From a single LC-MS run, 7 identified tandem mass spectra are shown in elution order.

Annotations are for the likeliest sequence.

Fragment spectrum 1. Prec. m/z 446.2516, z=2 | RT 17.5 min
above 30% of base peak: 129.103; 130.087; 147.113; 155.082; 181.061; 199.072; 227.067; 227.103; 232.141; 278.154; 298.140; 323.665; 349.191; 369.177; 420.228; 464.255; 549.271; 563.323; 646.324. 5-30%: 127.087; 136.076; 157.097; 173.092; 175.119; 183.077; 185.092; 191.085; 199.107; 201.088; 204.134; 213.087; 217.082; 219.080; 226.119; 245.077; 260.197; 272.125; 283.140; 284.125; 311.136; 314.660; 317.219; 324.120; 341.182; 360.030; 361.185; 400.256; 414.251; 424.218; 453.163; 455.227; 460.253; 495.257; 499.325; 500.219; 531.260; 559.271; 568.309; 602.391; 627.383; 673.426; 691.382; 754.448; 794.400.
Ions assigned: 147.113 -> y1+ +K; 260.197 -> y2+ +I; 602.391 -> y6+; 673.426 -> y7+ +A; 219.080 -> b2+ +M(ox)A; 129.103 -> y1-H2O+; 130.087 -> y1-NH3+; 155.082 -> b2-CH4SO+; 226.119 -> b3-CH4SO+; 455.227 -> b6-CH4SO+; 568.309 -> b7-CH4SO+; 191.085 -> a2+; 414.251 -> prec-CH4SO++
Peptide: M(ox)AATGAIIK, 0.90
Calculated mass: 890.4895 Da; Mass error: -1.0 ppm; Explained intensity: 20%; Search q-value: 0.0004
Probably co-isolated: EDPEAAMK [z=2] - 245.077 -> b2+; 278.154 -> y2+; 349.191 -> y3+; 420.228 -> y4+; 549.271 -> y5+; 646.324 -> y6+

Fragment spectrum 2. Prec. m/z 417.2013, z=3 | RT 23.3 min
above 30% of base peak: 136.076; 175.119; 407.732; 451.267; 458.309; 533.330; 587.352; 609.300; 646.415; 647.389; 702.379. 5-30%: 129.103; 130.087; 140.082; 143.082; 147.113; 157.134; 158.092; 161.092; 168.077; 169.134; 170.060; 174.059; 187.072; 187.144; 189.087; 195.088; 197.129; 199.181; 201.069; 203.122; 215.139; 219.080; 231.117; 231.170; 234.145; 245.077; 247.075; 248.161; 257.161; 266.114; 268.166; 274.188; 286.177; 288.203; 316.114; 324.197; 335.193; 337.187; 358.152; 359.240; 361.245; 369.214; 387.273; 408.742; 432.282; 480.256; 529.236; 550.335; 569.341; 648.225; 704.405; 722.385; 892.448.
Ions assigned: 147.113 -> y1+ +K; 234.145 -> y2+ +S; 335.193 -> y3+ +T; 892.448 -> y8+; 358.152 -> b3+ +YGH; 129.103 -> y1-H2O+; 130.087 -> y1-NH3+; 136.076 -> immonium Y
Peptide: YGHPELSMTSK, 0.90
Calculated mass: 1248.5809 Da; Mass error: +1.0 ppm; Explained intensity: 8%; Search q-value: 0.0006
Probably co-isolated: MDEAIVR [z=2] - 175.119 -> y1+; 247.075 -> b2+; 274.188 -> y2+; 387.273 -> y3+; 458.309 -> y4+; 587.352 -> y5+; 702.379 -> y6+

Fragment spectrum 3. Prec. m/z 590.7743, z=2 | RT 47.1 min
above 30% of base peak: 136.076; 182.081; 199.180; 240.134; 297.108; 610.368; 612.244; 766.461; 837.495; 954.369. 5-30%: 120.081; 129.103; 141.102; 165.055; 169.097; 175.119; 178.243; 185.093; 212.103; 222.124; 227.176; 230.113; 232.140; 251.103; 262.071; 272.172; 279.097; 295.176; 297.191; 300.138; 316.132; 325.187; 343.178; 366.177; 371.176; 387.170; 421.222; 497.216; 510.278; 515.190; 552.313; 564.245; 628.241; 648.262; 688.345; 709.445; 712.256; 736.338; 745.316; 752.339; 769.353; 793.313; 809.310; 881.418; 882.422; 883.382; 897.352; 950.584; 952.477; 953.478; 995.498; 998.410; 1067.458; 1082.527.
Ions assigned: 175.119 -> y1+ +R; 897.352 -> y7+; 954.369 -> y8+ +G; 1067.458 -> y9+ +L; 227.176 -> b2+ +LL; 199.180 -> a2+
Peptide: LLGSSC(cam)DWSR, 0.90
Calculated mass: 1179.5343 Da; Mass error: -0.2 ppm; Explained intensity: 12%; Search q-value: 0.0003
Probably co-isolated: APAMPPGGGM(ox)DY [z=2] - 169.097 -> b2+; 182.081 -> y1+; 240.134 -> b3+; 297.108 -> y2+; 371.176 -> b4+; 712.256 -> y7+; 809.310 -> y8+; 883.382 -> b10+; 998.410 -> b11+

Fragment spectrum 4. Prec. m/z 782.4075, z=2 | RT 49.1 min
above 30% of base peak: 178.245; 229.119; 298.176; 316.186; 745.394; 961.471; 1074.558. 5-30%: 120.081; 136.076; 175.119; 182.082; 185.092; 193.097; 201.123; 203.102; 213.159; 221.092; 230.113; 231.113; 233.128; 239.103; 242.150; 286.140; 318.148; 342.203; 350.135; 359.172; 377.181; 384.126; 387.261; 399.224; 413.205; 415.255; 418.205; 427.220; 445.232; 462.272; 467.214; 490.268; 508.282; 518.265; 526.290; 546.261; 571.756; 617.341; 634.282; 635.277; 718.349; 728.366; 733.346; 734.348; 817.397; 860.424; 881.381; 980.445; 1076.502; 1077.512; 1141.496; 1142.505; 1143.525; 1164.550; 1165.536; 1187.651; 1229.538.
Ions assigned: 175.119 -> y1+ +R; 617.341 -> y6+; 745.394 -> y7+ +Q; 860.424 -> y8+ +D; 961.471 -> y9+ +T; 1074.558 -> y10+ +I; 1187.651 -> y11+ +L; 377.181 -> b3+ +FTQ; 490.268 -> b4+ +L; 728.366 -> y7-NH3+; 231.113 -> b2-H2O+; 359.172 -> b3-H2O+; 462.272 -> a4+; 120.081 -> immonium F
Peptide: FTQLITDQGGQVTR, 0.99
Calculated mass: 1562.8053 Da; Mass error: -3.1 ppm; Explained intensity: 34%; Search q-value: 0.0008
Probably co-isolated: GYISPYM(ox)VTDNER [z=2] - 221.092 -> b2+; 418.205 -> y3+; 518.265 -> b5+; 634.282 -> y5+; 733.346 -> y6+

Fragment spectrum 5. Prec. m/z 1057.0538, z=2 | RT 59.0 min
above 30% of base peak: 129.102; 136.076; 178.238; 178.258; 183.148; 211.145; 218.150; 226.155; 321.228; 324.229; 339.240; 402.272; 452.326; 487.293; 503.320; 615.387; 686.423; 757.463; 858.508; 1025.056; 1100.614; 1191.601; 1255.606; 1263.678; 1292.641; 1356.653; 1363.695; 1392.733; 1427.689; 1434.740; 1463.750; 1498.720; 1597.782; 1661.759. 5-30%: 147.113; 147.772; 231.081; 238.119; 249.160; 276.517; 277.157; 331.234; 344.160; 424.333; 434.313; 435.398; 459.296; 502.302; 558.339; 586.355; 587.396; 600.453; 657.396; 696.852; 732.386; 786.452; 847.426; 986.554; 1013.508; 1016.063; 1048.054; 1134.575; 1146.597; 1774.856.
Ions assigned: 147.113 -> y1+ +K; 218.150 -> y2+ +A; 331.234 -> y3+ +L; 402.272 -> y4+ +A; 503.320 -> y5+ +T; 1013.508 -> y9+; 1255.606 -> y12+ +GAN; 1356.653 -> y13+ +T; 1427.689 -> y14+ +A; 1498.720 -> y15+ +A; 1661.759 -> y16+ +Y; 1774.856 -> y17+ +L; 226.155 -> b2+ +KP; 339.240 -> b3+ +L; 452.326 -> b4+ +L; 615.387 -> b5+ +Y; 686.423 -> b6+ +A; 757.463 -> b7+ +A; 858.508 -> b8+ +T; 986.554 -> b10+ +GA; 1100.614 -> b11+ +N; 1263.678 -> b12+ +Y; 1392.733 -> b13+ +E; 696.852 -> b13++; 1463.750 -> b14+ +A; 732.386 -> b14++; 129.102 -> y1-H2O+; 586.355 -> y6-CH4SO+; 657.396 -> y7-CH4SO+; 1134.575 -> y11-CH4SO+; 1191.601 -> y12-CH4SO+; 1363.695 -> y14-CH4SO+; 1597.782 -> y16-CH4SO+; 321.228 -> b3-H2O+; 434.313 -> b4-H2O+; 847.426 -> b16-H2O++; 424.333 -> a4+; 587.396 -> a5+; 1025.056 -> prec-CH4SO++; 1048.054 -> prec-H2O++; 183.148 -> int PL-CO; 211.145 -> int PL; 249.160 -> int LY-CO; 277.157 -> int LY; 324.229 -> int PLL; 344.160 -> int TGAN; 487.293 -> int PLLY; 136.076 -> immonium Y
Peptide: KPLLYAATGANYEAM(ox)TALAK, 0.99
Calculated mass: 2112.0925 Da; Mass error: +0.2 ppm; Explained intensity: 79%; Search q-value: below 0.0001

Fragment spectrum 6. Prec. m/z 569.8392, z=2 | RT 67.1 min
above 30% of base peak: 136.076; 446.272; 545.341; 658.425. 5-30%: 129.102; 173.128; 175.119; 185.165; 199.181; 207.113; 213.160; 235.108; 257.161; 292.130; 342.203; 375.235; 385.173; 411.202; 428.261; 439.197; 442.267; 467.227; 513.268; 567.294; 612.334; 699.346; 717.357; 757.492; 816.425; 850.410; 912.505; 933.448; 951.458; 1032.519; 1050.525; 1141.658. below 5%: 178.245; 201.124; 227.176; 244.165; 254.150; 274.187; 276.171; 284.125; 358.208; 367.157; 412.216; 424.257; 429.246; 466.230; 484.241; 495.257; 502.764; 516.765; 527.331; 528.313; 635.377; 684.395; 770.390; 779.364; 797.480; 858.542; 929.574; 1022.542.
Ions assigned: 244.165 -> y2+ +PK; 442.267 -> y4+ +PT; 684.395 -> y6+ +LE; 797.480 -> y7+ +I; 912.505 -> y8+ +D; 227.176 -> b2+ +LI; 342.203 -> b3+ +D; 129.102 -> y1-H2O+; 424.257 -> y4-H2O+; 199.181 -> a2+
Peptide: LIDILEPTPK, 0.90
Calculated mass: 1137.6645 Da; Mass error: -0.6 ppm; Explained intensity: 12%; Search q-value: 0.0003
Probably co-isolated: YAGFKPDATVIVATVR [z=3] - 175.119 -> y1+; 235.108 -> b2+; 274.187 -> y2+; 292.130 -> b3+; 375.235 -> y3+; 439.197 -> b4+; 446.272 -> y4+; 545.341 -> y5+; 567.294 -> b5+; 658.425 -> y6+; 757.492 -> y7+; 850.410 -> b8+; 858.542 -> y8+; 951.458 -> b9+; 1050.525 -> b10+; 1141.658 -> y11+

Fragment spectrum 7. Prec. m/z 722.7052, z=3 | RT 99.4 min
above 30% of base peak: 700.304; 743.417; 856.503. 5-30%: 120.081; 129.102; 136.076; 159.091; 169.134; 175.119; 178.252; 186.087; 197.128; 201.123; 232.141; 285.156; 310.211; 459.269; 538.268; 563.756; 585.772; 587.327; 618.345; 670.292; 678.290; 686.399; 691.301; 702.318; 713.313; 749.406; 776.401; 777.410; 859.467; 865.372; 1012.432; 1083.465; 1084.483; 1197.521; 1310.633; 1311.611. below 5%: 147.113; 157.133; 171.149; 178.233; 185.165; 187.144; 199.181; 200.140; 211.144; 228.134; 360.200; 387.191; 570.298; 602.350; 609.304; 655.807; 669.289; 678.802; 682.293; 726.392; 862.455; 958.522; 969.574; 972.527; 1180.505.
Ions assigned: 175.119 -> y1+ +R; 232.141 -> y2+ +G; 360.200 -> y3+ +Q; 459.269 -> y4+ +V; 587.327 -> y5+ +Q; 686.399 -> y6+ +V; 743.417 -> y7+ +G; 856.503 -> y8+ +I; 969.574 -> y9+ +L; 702.318 -> b6+; 865.372 -> b7+ +Y; 1012.432 -> b8+ +F; 1083.465 -> b9+ +A; 1197.521 -> b10+ +N; 1310.633 -> b11+ +L; 655.807 -> b11++; 570.298 -> y5-NH3+; 726.392 -> y7-NH3+; 1180.505 -> b10-NH3+; 186.087 -> int AN; 200.140 -> int NL-CO; 228.134 -> int NL; 285.156 -> int GVQ; 120.081 -> immonium F; 136.076 -> immonium Y
Peptide: KSPEMEYFANLIGVQVQGR, 0.99
Calculated mass: 2165.0939 Da; Mass error: -0.1 ppm; Explained intensity: 54%; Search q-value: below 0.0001

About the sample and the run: Material from Moorella thermoacetica ATCC 39073 was analysed. Sample details: strain: ATCC 39073. For digestion, trypsin was used. Tandem mass spectra were obtained on Orbitrap Fusion Lumos by means of HCD fragmentation.